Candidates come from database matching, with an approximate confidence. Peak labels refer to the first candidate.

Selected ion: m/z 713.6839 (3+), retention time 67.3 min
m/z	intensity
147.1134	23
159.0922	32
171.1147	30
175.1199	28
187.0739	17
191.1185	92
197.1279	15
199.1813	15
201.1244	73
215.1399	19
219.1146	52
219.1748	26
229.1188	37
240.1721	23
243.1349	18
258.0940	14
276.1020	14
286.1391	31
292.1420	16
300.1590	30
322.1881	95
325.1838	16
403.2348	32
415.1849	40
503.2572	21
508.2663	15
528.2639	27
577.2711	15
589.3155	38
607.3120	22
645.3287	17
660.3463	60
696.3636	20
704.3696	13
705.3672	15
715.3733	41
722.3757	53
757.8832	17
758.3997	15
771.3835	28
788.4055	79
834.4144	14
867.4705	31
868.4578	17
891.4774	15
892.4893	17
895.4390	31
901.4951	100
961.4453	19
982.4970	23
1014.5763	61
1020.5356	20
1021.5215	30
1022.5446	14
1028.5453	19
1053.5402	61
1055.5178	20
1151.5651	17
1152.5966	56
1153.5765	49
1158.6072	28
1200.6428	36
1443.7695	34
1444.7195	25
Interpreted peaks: 175.12 y1 +R, 322.19 y2 +F, 607.31 y5 +VAD, 867.47 y7 +FL, 982.50 y8 +D, 1053.54 y9 +A, 1152.60 y10 +V, 645.33 y11(2+) +H, 722.38 y13(2+) +PG, 757.88 y14(2+) +A, 895.44 y17(2+) +GSM, 219.11 b2 +AF, 589.32 y5-H2O, 191.12 a2, 276.10 internal MGS, 286.14 internal VAD, 292.14 internal PGH, 577.27 internal PGHVAD
Likeliest peptide: AFMGSMAPGHVADFLVADFR
Certainty: 99%
Modified residues: none | Elemental formula: C97H143N25O26S2 | Matched intensity: 34% | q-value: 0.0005 | Protein match: Ketohexokinase (KHK, P50053) | Location: 58-77 | Taxon: Homo sapiens | Order not shown by the fragments: A1-F2, G4-M6, P8-G9, F14-L15, V16-D18

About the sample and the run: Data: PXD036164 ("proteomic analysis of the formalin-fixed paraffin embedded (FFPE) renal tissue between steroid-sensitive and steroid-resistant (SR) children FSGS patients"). Sampled organism(s): Homo sapiens. Conditions of this sample: material: kidney biopsy, formalin-fixed paraffin-embedded; clinical group: focal segmental glomerulosclerosis (children). Protease: trypsin. The instrument in this experiment was Q Exactive HF; ions were fragmented by HCD.